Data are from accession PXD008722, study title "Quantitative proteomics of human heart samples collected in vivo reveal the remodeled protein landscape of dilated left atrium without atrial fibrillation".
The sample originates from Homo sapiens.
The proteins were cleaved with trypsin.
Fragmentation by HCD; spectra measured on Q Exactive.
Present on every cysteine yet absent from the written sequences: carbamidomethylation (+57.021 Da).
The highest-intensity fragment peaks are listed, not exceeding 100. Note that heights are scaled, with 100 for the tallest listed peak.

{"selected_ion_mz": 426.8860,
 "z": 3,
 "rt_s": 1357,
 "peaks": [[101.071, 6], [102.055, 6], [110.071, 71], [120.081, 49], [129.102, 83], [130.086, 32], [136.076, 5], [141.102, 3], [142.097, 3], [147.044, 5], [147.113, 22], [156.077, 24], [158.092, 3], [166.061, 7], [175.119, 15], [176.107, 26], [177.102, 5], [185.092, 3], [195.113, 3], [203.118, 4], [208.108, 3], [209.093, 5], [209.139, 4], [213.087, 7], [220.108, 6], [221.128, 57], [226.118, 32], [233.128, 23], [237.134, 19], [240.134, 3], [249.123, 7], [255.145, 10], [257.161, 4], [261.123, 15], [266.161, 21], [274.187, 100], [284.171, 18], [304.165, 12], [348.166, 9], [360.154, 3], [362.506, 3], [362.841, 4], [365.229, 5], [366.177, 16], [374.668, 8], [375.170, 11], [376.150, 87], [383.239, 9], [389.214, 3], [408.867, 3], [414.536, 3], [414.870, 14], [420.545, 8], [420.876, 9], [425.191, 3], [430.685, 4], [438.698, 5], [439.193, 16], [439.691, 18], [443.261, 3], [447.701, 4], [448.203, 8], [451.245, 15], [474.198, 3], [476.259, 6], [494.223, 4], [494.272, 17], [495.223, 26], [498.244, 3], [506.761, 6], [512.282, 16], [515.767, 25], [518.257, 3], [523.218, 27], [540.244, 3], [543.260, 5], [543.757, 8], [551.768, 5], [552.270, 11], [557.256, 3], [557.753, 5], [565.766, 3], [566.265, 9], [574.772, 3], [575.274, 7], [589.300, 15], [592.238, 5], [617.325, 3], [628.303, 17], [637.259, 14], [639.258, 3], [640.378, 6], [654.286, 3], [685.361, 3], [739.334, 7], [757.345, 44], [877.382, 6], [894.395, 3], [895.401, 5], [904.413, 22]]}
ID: TFEQRVEDVR
ID confidence: 99%
Elemental formula: C54H87N17O19 | Theoretical neutral mass: 1277.6364 Da | Precursor error: -0.2 ppm | Matched intensity: 24% | Bond coverage: 8 of 9 | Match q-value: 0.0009 | Observed mass: 1277.636 Da | Order not fixed by the main ion series: Q4-R5
Interpreted peaks: Imm-Q at 101.07, Imm-E at 102.06, Imm-F at 120.08, y(1)-NH3 at 158.09, y(1) at 175.12, y(3)++ at 195.11, a(2) at 221.13, b(2) at 249.12, y(2)-NH3 at 257.16, y(2) at 274.19, b(3)-H2O at 360.15, y(3) at 389.21, y(7)++ at 451.25, y(8)-H2O++ at 506.76, y(8)++ at 515.77, y(4) at 518.26, y(9)++ at 589.30, y(5) at 617.33